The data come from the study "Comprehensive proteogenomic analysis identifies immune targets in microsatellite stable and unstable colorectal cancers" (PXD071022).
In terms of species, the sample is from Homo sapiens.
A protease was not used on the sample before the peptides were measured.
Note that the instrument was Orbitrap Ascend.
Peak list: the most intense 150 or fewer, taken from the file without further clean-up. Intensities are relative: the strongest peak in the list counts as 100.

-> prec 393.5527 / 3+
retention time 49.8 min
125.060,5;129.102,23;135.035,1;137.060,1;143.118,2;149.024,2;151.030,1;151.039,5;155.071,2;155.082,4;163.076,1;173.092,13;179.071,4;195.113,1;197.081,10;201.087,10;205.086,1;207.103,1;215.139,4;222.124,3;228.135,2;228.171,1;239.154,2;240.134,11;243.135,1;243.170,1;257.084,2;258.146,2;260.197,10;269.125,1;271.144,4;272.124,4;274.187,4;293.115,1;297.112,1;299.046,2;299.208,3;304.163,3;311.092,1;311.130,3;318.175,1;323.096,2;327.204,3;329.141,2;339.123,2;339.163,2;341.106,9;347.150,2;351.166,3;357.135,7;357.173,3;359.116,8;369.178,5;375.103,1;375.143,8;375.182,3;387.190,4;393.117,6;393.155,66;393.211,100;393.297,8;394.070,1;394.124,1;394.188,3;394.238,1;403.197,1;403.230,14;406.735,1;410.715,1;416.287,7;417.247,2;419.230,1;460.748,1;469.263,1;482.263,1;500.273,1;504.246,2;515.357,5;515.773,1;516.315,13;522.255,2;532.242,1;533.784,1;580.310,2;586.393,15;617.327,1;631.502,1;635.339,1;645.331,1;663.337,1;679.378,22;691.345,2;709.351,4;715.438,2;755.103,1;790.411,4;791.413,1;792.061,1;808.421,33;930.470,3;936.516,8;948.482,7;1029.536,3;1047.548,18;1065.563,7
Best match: IEKEYLERV
Confidence: high
Elemental formula: C53H87N13O17
Calculated mass: 1177.6343 Da
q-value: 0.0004
Organism: Homo sapiens
Neutral mass: 1177.636 Da
Residues the ladder does not order: R8-V9
Marked peaks: 215.14 a2, 243.14 b2, 274.19 y2, 369.18 int. EKE-H2O, 387.19 int. EKE, 403.23 y3, 482.26 b4-H2O, 500.27 b4, 516.32 y4, 635.34 a5, 645.33 b5-H2O, 663.34 b5, 679.38 y5, 790.41 y6-H2O, 791.41 y6-H2O 13C, 808.42 y6, 936.52 y7, 1047.55 y8-H2O, 1065.56 y8